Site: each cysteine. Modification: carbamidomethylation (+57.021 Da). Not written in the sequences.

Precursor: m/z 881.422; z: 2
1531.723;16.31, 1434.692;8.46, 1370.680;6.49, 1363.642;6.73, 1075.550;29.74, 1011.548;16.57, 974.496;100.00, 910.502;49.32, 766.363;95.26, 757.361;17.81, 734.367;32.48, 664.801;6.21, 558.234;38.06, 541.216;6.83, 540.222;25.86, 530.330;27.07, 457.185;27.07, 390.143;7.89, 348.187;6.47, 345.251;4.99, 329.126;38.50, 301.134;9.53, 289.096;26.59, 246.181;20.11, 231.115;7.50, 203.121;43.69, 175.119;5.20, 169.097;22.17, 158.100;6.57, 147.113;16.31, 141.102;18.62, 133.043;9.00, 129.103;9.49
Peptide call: MVPACQTPM(+15.99)AEGQVVK
Chance of being right: 0.99
Other contenders: none
Mods: oxidation on M9 | Theoretical neutral mass: 1760.8259 Da | Matched intensity: 92% | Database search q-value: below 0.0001 | Protein match: NADH dehydrogenase I, G subunit (MXAN_2728, Q1D8S8) | Protein positions: 47-62 | Neutral mass: 1760.829 Da | Order taken from the database: M1-V2, C5-Q6, P8-E11, G12-Q13
Interpreted peaks: 147.113 y1, 246.181 y2, 345.251 y3, 530.330 y5, 974.496 y9, 1075.550 y10, 1363.642 y12, 1434.692 y13, 1531.723 y14, 766.363 y14++, 231.115 b2, 129.103 y1-H2O, 910.502 y9-CH4SO, 1011.548 y10-CH4SO, 1370.680 y13-CH4SO, 734.367 y14-CH4SO++, 757.361 y14-H2O++, 541.216 b5-H2O, 203.121 a2, 141.102 int(PA-CO), 169.097 int(PA), 289.096 int(CQ), 329.126 int(PAC), 390.143 int(CQT), 457.185 int(PACQ), 558.234 int(PACQT), 133.043 Imm-C(cam)

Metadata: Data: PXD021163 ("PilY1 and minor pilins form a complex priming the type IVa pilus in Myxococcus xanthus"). The sample comes from Myxococcus xanthus DK 1622. Sample conditions: strain: DK1622 derivative. Protease used: trypsin. Data acquired on Q Exactive.